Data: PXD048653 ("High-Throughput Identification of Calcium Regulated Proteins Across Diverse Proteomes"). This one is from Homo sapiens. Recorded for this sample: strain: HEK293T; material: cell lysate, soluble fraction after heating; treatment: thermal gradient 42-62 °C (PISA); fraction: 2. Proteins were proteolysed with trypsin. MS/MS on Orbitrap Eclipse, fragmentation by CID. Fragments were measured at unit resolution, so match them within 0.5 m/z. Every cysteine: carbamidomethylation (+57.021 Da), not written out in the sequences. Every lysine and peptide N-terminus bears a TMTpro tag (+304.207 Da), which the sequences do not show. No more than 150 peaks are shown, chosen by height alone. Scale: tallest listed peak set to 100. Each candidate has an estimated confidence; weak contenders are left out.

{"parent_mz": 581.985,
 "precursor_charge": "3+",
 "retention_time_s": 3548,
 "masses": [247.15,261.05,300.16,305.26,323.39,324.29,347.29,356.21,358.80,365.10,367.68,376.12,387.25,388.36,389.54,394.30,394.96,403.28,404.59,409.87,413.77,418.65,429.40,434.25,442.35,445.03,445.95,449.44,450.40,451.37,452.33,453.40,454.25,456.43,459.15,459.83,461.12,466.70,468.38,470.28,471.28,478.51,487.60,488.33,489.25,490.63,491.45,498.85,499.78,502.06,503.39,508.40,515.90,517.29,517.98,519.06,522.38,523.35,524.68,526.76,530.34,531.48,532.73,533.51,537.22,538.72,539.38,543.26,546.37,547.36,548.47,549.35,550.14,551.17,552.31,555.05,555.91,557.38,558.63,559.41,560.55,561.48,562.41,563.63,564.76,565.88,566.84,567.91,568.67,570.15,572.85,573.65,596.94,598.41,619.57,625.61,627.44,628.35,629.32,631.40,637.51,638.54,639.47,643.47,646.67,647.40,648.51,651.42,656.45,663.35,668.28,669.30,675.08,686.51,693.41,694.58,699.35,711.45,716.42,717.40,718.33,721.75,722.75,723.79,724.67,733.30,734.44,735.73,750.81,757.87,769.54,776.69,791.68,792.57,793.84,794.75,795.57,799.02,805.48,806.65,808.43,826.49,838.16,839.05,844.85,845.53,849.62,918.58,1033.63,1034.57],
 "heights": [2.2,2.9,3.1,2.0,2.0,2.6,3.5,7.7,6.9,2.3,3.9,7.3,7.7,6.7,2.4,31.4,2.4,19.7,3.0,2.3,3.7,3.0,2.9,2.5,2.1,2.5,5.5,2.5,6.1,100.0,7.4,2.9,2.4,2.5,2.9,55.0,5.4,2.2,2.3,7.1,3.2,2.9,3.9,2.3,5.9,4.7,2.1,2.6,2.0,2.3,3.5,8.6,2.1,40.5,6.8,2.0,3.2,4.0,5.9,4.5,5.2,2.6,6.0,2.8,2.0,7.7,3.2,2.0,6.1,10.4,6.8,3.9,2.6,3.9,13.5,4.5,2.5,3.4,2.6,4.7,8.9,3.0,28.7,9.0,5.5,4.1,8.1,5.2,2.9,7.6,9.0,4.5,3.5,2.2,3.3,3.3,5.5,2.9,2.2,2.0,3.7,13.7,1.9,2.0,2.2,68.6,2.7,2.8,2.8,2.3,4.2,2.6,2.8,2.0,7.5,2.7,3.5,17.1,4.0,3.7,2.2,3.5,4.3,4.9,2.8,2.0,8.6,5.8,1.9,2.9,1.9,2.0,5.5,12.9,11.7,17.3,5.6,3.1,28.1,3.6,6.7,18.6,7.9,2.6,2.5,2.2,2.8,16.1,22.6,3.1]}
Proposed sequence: ENVSALDMEK
Confidence: 99%
Competing matches: n/a
PTMs: only the fixed ones; Formula: C62[13C]14H128N14[15N]4O25S; Calculated mass: 1742.9370 Da; Backbone bonds with an ion: 6 of 9; Source protein: Pinin (PNN, Q9H307); Species: Homo sapiens; Order taken from the database: N2-S4, M8-E9
Peak assignments:
b5-H2O^2	394.30
b5^2	403.28
b1	434.25
y1	451.37
y1 isotope	452.33
b6^2	459.83
b7-H2O^2	508.40
b7^2	517.29
y2-H2O	562.41
b9-H2O^2	638.54
b3 or b9^2	647.40
y3	711.45
b4	734.44
b5	805.48
b5 isotope	806.65
y4	826.49
b6	918.58
b7	1033.63
b7 isotope	1034.57